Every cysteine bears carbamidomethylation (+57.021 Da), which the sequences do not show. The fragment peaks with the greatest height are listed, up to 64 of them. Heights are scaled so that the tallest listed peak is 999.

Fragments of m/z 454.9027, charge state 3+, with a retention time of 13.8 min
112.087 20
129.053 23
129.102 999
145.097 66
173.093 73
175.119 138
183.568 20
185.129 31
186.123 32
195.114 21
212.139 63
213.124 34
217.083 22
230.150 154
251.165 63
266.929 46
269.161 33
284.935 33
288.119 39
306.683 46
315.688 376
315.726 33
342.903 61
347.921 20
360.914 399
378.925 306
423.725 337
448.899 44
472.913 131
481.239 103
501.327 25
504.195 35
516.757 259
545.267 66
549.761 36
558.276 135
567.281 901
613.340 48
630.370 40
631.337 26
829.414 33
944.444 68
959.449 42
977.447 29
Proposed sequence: TKTADTDEGLRR (0.99)
Formula: C54H95N19O22 | Monoisotopic mass: 1361.6899 Da | Mass error: -2.7 ppm | Intensity explained: 56% | Backbone bonds with an ion: 7 of 11 | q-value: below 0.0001 | Source protein: acetyl-CoA C-acetyltransferase (BATR1942_10390, A0ABM5LYN8) | Residues: 211-222 | Neutral mass: 1361.686 Da | Order not fixed by the main ion series: T1-K2, T6-D7, G9-R11
Assignments:
  567.28 y10²⁺
  315.69 y5²⁺
  423.73 y7²⁺
  516.76 y9²⁺
  230.15 b2
  175.12 y1
  558.28 y10-H2O²⁺
  481.24 y8²⁺
  173.09 internal TA
  944.44 y8-NH3
  145.10 internal TA-CO
  251.17 y4²⁺
  212.14 b2-H2O
  613.34 y5-NH3
  306.68 y5-H2O²⁺
  448.90 prec-H2O³⁺
  630.37 y5
  288.12 internal TAD
  213.12 b2-NH3
  829.41 y7-NH3
  501.33 y4
  217.08 internal DT
  112.09 imm. R-NH3

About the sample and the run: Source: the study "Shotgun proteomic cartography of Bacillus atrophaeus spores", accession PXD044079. Species sampled: Bacillus atrophaeus ATCC 9372. Recorded for this sample: strain: ATCC 9372; material: spores; extract: SDS-PAGE single band, trypsin digest. enzyme=trypsin. Spectra from Q Exactive HF.